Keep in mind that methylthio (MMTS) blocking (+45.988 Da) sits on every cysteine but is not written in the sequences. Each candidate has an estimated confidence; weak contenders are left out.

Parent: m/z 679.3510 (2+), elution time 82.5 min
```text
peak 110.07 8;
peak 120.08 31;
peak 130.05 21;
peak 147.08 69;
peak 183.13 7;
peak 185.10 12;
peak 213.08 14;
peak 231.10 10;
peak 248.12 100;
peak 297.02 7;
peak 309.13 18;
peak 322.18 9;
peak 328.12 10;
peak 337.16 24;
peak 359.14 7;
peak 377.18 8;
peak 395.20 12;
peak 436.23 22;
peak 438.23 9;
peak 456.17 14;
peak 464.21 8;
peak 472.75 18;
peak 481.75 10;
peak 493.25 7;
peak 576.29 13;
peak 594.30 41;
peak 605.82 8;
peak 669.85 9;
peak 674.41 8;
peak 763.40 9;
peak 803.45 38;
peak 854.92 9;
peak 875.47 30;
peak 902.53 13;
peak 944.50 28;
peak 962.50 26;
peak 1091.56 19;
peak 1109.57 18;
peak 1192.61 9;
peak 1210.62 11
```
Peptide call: [+26.0157]-DADQVEVTIVSR
ID confidence: 35%
Close rivals: another sequence or form, 65%
Interpreted peaks:
```text
peak 110.07 8 (unknown);
peak 120.08 31 (unknown);
peak 130.05 21 (unknown);
peak 147.08 69 (unknown);
peak 183.13 7 (unknown);
peak 185.10 12 (a2);
peak 213.08 14 (b2);
peak 231.10 10 (unknown);
peak 248.12 100 (unknown);
peak 297.02 7 (unknown);
peak 309.13 18 (unknown);
peak 322.18 9 (unknown);
peak 328.12 10 (b3);
peak 337.16 24 (unknown);
peak 359.14 7 (unknown);
peak 377.18 8 (unknown);
peak 395.20 12 (unknown);
peak 436.23 22 (unknown);
peak 438.23 9 (unknown);
peak 456.17 14 (b4);
peak 464.21 8 (unknown);
peak 472.75 18 (unknown);
peak 481.75 10 (unknown);
peak 493.25 7 (unknown);
peak 576.29 13 (unknown);
peak 594.30 41 (unknown);
peak 605.82 8 (unknown);
peak 669.85 9 (unknown);
peak 674.41 8 (y6);
peak 763.40 9 (unknown);
peak 803.45 38 (y7);
peak 854.92 9 (unknown);
peak 875.47 30 (unknown);
peak 902.53 13 (y8);
peak 944.50 28 (unknown);
peak 962.50 26 (unknown);
peak 1091.56 19 (unknown);
peak 1109.57 18 (unknown);
peak 1192.61 9 (unknown);
peak 1210.62 11 (unknown)
```

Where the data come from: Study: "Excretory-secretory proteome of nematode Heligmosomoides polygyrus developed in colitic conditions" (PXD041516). The sample derives from Heligmosomoides polygyrus bakeri. Conditions of this sample: material: excretory-secretory products; time: L4 stage (6 days post infection). The digest was prepared with trypsin. Instrument for these spectra: LTQ Orbitrap Elite.